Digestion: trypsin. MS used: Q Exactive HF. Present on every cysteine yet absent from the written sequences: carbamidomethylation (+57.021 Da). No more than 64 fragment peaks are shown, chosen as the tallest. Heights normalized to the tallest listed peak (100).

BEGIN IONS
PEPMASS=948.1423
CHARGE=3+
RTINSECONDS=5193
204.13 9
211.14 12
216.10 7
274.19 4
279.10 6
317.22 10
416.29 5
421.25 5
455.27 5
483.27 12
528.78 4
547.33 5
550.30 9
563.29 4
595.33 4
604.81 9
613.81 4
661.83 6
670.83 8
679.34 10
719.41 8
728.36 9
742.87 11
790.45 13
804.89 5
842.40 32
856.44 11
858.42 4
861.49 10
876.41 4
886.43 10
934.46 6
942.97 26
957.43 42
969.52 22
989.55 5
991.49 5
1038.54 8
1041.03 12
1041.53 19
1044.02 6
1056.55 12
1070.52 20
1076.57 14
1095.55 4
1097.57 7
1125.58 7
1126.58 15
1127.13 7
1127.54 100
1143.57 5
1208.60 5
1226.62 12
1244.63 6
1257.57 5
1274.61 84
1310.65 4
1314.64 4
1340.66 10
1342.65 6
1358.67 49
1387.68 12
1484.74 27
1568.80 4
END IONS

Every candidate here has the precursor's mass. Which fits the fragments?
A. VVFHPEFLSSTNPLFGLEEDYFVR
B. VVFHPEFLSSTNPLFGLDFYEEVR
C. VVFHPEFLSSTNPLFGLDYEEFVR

C, namely VVFHPEFLSSTNPLFGLDYEEFVR.

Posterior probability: 99%
Peak annotations: 274.19 [y2]; 421.25 [y3]; 550.30 [y4]; 679.34 [y5]; 842.40 [y6]; 957.43 [y7]; 1070.52 [y8]; 1127.54 [y9]; 1274.61 [y10]; 1387.68 [y11]; 1484.74 [y12]; 742.87 [y12(2+)]; 483.27 [b4]; 856.44 [b7]; 969.52 [b8]; 1056.55 [b9]; 528.78 [b9(2+)]; 1143.57 [b10]; 1244.63 [b11]; 1358.67 [b12]; 728.36 [b13(2+)]; 1568.80 [b14]; 1257.57 [y10-NH3]; 1038.54 [b9-H2O]; 1125.58 [b10-H2O]; 563.29 [b10-H2O(2+)]; 1226.62 [b11-H2O]; 613.81 [b11-H2O(2+)]; 1340.66 [b12-H2O]; 670.83 [b12-H2O(2+)]; 455.27 [a4]; 211.14 [int PL]; 216.10 [int TN]; 279.10 [int DY]